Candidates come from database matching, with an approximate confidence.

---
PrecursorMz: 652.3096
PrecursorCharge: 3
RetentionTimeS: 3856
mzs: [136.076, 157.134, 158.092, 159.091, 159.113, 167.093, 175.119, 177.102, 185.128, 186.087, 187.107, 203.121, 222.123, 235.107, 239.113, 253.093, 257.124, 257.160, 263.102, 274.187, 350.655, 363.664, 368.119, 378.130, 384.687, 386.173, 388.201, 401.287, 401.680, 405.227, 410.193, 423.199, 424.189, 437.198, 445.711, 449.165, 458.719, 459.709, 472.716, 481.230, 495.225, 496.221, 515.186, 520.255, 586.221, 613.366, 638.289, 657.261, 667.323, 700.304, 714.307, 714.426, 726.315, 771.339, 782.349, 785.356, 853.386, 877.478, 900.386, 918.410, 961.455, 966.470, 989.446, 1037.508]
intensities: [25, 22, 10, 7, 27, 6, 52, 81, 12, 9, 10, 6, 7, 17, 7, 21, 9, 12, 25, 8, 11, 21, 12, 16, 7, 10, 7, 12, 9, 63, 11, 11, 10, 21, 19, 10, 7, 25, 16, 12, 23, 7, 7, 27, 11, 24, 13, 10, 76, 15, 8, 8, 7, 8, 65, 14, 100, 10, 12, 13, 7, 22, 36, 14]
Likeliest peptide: [Carbamidomethyl]-FKDHDFAAIADFDMVR
Match confidence: 0.60
Other candidates: FKDH[Carbamidomethyl]DFAAIADFDMVR - 0.10
Same sequence; the site is what is uncertain.
Marked peaks, taking the likeliest candidate: y1 (175.119), y2 (274.187), y3 (405.227), y4 (520.255), y5 (667.323), y6 (782.349), y7 (853.386), y8 (966.470), y9 (1037.508), b5 (700.304), b5++ (350.655), b6++ (424.189), b7 (918.410), b7++ (459.709), b8 (989.446), b8++ (495.225), y1-NH3 (158.092), y2-NH3 (257.160), y3-NH3 (388.201), a1 (177.102), a8 (961.455), internal-AI-CO (157.134), internal-AI (185.128), internal-DF-CO (235.107), internal-DH (253.093), internal-DF (263.102), internal-DHD (368.119), internal-DFD (378.130), internal-ADFD (449.165), internal-DHDF (515.186)

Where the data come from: Sample source (organism): Escherichia coli. Proteins were proteolysed with trypsin. Mass spectrometer: Q Exactive. Fragmentation method: HCD.